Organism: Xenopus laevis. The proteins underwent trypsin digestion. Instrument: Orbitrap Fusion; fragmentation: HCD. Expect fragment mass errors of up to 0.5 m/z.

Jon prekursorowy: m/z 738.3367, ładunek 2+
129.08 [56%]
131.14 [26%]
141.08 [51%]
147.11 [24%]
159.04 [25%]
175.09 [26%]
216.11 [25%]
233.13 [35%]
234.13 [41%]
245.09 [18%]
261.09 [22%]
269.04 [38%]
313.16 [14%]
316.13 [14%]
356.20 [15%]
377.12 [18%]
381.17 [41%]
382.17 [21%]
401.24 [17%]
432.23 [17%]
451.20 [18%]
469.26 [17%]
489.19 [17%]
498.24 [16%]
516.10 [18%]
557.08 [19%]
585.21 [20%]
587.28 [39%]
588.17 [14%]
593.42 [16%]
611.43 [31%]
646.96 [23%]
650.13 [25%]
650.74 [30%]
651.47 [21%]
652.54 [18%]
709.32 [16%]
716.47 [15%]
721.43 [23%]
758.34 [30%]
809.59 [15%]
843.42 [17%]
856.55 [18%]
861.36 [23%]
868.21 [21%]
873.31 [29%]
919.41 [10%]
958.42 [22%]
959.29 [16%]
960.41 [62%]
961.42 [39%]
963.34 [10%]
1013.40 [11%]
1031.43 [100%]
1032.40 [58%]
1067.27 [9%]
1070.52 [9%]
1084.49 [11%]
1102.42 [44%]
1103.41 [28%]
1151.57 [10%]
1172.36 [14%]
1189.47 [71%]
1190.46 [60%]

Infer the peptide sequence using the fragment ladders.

Neutral precursor mass: 1474.659 Da, from m/z 738.3367 at charge 2+.

For the y series, read from the C-terminus and start from water plus a proton (19.018):
y1 147.11: +128.09 = K/Q
y2 234.13: +87.02 = S
y3 381.17: +147.04 = F
y5 611.43: +230.26 = possibly D + D, or E + T, or M + V
y6 758.34: +146.91 = F
y7 873.31: +114.97 = D
y8 960.41: +87.10 = S
y9 1031.43: +71.02 = A
y10 1102.42: +70.99 = A
y11 1189.47: +87.05 = S
Whole peptide (MH+) minus the last y ion: 286.20 = a stretch that the mass alone does not identify

What the steps support is <286.20>SAASDF<230.26>FS(K/Q); they leave the rest open.

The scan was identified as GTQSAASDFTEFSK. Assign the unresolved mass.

286.20 Da is GTQ, whose residues add up to 286.128.
230.26 Da is TE, whose residues add up to 230.090.
Whole peptide: calculated 1474.658 Da, measured 1474.659.

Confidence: 99%
Fragment matches:
| m/z | ion |
|---|---|
| 1031.43 | y9 |
| 1189.47 | y11 |
| 960.41 | y8 |
| 1190.46 | y11 isotope |
| 1032.40 | y9 isotope |
| 129.08 | y1-H2O |
| 141.08 | b2-H2O |
| 1102.42 | y10 |
| 381.17 | y3 |
| 234.13 | y2 |
| 961.42 | y8 isotope |
| 269.04 | b3-H2O |
| 611.43 | y5 |
| 758.34 | y6 |
| 873.31 | y7 |
| 1103.41 | y10 isotope |
| 131.14 | a2 |
| 216.11 | y2-H2O |
| 159.04 | b2 |
| 147.11 | y1 |
| 585.21 | b7-H2O |
| 516.10 | b6 or y9++ |
| 498.24 | b6-H2O |
| 356.20 | b4-H2O |
| 1084.49 | y10-H2O |
| 1013.40 | y9-H2O |